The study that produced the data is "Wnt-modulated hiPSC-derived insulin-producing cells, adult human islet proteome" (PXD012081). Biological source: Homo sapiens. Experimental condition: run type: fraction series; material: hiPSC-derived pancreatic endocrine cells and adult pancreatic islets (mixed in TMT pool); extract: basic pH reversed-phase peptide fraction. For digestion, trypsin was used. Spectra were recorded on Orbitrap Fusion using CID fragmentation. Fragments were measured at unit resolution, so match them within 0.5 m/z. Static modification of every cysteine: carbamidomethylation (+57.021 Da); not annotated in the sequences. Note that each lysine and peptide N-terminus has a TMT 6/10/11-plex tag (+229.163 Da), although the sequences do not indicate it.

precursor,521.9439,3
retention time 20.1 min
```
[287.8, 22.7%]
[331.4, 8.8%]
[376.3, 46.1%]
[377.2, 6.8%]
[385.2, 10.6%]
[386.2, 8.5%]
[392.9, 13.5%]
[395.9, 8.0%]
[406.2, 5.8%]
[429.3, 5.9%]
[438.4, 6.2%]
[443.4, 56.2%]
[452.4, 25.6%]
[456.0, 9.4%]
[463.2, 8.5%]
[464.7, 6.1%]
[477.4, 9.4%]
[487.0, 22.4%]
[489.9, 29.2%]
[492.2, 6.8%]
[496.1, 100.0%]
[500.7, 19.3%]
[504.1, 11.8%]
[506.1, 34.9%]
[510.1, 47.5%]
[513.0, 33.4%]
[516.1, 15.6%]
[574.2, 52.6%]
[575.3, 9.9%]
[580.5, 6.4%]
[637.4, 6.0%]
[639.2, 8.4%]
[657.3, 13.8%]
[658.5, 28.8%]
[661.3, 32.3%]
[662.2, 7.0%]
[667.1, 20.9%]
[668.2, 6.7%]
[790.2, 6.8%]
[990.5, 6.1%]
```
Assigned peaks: 477.4 y(5), 574.2 y(6) +P, 287.8 y(6)++, 661.3 y(7) +S, 331.4 y(7)++, 438.4 y(9)++ +TL, 790.2 b(6), 395.9 b(6)++, 452.4 b(7)++ +L, 990.5 b(8) +S, 496.1 b(8)++, 429.3 y(9)-H2O++, 464.7 y(10)-H2O++, 443.4 b(7)-H2O++, 487.0 b(8)-H2O++, 516.1 precursor-H2O+++, 575.3 y(6) 13C, 662.2 y(7) 13C
Leading candidate: ETSAATLSPGASSR
Reliability: good, 90%
Mods: only the fixed ones
Chemical formula: C61[13C]4H111N18[15N]O25
Intensity explained: 51%
Bonds covered: 5 of 13
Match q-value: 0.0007
Measured neutral mass: 1562.810 Da
Order not shown by the fragments: E1-A5, G10-R14